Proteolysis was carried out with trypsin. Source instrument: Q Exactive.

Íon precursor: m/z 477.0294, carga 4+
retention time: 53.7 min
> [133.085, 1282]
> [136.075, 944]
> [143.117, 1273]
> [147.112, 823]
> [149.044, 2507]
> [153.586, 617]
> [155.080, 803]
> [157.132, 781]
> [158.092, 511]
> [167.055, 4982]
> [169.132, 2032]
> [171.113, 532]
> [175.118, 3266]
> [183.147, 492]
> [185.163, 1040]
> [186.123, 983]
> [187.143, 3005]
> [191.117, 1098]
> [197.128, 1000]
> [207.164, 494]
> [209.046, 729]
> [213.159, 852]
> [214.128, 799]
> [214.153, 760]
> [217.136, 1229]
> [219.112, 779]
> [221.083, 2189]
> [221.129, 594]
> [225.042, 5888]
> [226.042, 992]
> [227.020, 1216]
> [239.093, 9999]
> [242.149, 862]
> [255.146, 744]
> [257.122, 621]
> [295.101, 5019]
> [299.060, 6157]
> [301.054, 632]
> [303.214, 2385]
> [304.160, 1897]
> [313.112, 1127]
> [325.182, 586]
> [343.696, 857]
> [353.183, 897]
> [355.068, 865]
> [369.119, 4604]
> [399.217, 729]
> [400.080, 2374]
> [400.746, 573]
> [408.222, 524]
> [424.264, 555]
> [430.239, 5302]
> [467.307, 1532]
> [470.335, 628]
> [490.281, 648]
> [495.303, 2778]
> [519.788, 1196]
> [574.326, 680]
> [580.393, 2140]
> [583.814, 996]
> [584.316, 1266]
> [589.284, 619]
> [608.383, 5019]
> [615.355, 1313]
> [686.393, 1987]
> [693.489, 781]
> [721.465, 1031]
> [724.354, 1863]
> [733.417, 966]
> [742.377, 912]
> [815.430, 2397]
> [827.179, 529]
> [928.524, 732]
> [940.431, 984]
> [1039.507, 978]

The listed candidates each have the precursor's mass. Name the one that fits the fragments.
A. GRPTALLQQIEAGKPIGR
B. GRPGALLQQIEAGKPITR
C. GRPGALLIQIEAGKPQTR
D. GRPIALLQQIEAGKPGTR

The answer is GRPIALLQQIEAGKPGTR, option D. The b and y ions that match come to 2 for A, 2 for B, 4 for C and 13 for D.

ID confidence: 99%
Labelled peaks: 158.092: y1-NH3; 175.118: y1; 214.128: b2; 343.696: y7²⁺; 399.217: y8-H2O²⁺; 408.222: y8²⁺; 424.264: b4; 430.239: y4; 467.307: a5; 495.303: b5; 519.788: y10-H2O²⁺; 580.393: a6; 583.814: y11-H2O²⁺; 584.316: y11-NH3²⁺; 608.383: b6; 615.355: y6; 686.393: y7; 721.465: b7; 815.430: y8; 928.524: y9